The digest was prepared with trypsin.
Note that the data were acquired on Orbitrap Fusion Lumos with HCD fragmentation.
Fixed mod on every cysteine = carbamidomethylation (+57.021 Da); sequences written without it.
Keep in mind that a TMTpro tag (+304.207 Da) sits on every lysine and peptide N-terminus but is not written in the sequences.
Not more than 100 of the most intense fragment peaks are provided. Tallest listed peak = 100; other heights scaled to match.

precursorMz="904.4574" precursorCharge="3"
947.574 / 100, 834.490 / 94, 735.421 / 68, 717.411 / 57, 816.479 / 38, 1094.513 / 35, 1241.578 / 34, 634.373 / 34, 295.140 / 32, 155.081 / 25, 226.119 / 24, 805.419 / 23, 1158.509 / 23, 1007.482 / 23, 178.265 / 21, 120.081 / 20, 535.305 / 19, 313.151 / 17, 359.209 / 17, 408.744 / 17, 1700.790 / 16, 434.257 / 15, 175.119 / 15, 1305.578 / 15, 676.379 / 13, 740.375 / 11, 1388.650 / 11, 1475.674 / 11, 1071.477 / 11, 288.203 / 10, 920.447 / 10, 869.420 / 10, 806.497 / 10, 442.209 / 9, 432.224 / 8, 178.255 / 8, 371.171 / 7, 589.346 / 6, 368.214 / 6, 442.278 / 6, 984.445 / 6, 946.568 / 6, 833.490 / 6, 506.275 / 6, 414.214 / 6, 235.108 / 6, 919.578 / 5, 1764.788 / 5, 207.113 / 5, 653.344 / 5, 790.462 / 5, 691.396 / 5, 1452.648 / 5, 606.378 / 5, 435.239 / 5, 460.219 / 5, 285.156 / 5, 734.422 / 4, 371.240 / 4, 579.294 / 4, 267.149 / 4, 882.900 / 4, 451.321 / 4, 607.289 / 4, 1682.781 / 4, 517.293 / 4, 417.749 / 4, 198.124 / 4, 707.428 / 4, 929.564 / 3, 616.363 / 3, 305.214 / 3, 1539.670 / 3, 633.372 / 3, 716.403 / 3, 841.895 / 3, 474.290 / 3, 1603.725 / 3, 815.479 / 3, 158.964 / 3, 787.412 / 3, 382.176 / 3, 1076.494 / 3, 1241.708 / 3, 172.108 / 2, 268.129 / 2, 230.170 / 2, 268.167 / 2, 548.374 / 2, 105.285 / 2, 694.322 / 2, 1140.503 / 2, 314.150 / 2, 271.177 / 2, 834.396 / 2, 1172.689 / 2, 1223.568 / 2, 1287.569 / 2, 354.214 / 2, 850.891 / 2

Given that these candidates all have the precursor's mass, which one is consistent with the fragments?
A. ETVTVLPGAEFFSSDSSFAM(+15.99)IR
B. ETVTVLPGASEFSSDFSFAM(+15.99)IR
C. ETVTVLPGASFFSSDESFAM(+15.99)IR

Answer: C (ETVTVLPGASFFSSDESFAM(+15.99)IR). Matched b and y ions per candidate: 17 for A, 17 for B and 22 for C.

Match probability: 0.99
Annotation: 120.081 is imm F, 155.081 is PG internal, 175.119 is y1, 207.113 is SF-CO internal, 226.119 is PGA internal, 235.108 is SF internal, 268.167 is LPG internal, 271.177 is y2-NH3, 288.203 is y2, 305.214 is whole tag, 313.151 is PGAS internal, 371.240 is y3-CH4SO, 382.176 is SFF internal, 434.257 is b1, 435.239 is y3, 442.278 is y4-CH4SO, 460.219 is PGASF internal, 506.275 is y4, 517.293 is b2-H2O, 535.305 is b2, 589.346 is y5-CH4SO, 606.378 is a3, 607.289 is PGASFF internal, 616.363 is b3-H2O, 634.373 is b3, 653.344 is y5, 676.379 is y6-CH4SO, 707.428 is a4, 717.411 is b4-H2O, 735.421 is b4, 740.375 is y6, 805.419 is y7-CH4SO, 806.497 is a5, 816.479 is b5-H2O, 834.490 is b5, 869.420 is y7, 882.900 is y16(2+), 919.578 is a6, 920.447 is y8-CH4SO, 929.564 is b6-H2O, 947.574 is b6, 984.445 is y8, 1007.482 is y9-CH4SO, 1071.477 is y9, 1094.513 is y10-CH4SO, 1140.503 is y10-H2O, 1158.509 is y10, 1172.689 is b9, 1241.578 is y11-CH4SO, 1241.708 is b10-H2O, 1287.569 is y11-H2O, 1305.578 is y11, 1388.650 is y12-CH4SO, 1452.648 is y12, 1475.674 is y13-CH4SO, 1539.670 is y13, 1700.790 is y16-CH4SO, 1764.788 is y16